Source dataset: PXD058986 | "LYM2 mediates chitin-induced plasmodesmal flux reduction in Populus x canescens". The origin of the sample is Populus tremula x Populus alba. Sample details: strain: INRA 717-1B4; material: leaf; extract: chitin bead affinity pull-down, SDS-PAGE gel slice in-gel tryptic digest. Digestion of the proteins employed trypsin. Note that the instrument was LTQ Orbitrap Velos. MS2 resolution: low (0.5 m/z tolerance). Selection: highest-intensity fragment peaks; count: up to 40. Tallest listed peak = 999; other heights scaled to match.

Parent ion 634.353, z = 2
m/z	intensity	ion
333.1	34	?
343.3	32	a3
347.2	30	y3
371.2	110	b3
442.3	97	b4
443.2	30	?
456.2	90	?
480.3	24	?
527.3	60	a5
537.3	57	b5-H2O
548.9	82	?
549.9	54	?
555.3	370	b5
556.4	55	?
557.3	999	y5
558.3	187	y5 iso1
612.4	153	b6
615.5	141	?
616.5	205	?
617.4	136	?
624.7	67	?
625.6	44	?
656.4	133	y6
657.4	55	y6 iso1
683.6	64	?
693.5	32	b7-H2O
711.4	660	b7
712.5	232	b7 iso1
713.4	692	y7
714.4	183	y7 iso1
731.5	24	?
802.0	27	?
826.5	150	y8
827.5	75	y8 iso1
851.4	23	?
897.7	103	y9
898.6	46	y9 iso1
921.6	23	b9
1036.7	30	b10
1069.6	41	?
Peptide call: [+57.0215]-VVDALGVPIDGR [possible]; VVD[+57.0215]ALGVPIDGR [unlikely]